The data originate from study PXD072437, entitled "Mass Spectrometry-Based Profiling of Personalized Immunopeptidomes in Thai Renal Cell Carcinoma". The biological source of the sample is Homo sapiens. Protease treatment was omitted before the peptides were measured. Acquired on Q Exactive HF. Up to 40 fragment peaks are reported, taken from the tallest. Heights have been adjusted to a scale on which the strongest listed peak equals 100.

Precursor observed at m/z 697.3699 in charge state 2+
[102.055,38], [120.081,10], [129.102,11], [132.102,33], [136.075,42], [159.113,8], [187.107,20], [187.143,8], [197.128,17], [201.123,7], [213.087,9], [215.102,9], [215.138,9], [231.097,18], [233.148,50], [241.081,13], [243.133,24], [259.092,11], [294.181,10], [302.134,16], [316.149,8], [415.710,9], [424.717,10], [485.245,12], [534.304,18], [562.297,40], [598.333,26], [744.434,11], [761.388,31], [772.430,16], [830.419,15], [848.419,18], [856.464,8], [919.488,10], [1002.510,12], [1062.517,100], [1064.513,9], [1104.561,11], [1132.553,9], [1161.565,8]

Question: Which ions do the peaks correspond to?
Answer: 132.102: y1+; 233.148: y2+; 485.245: b4+; 598.333: b5+; 761.388: b6+; 848.419: b7+; 424.717: b7++; 1062.517: b9+; 215.138: y2-H2O+; 830.419: b7-H2O+; 415.710: b7-H2O++; 159.113: internal-SV-CO; 187.107: internal-SV; 201.123: internal-VT; 215.102: internal-VD; 302.134: internal-SVD; 316.149: internal-DVT; 102.055: E immonium; 136.075: Y immonium

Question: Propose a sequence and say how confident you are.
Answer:
1) REAQLYSVDVTL, high, 99%

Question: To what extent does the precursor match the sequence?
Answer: The deviation from the calculated m/z of 697.3697 is +0.3 ppm.

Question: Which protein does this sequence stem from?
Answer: Zinc finger protein RFP (TRIM27, P14373), residues 309 to 320.

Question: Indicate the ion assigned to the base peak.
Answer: That's b9+ at m/z 1062.517, in other words the first 9 residues (REAQLYSVD), charge 1+.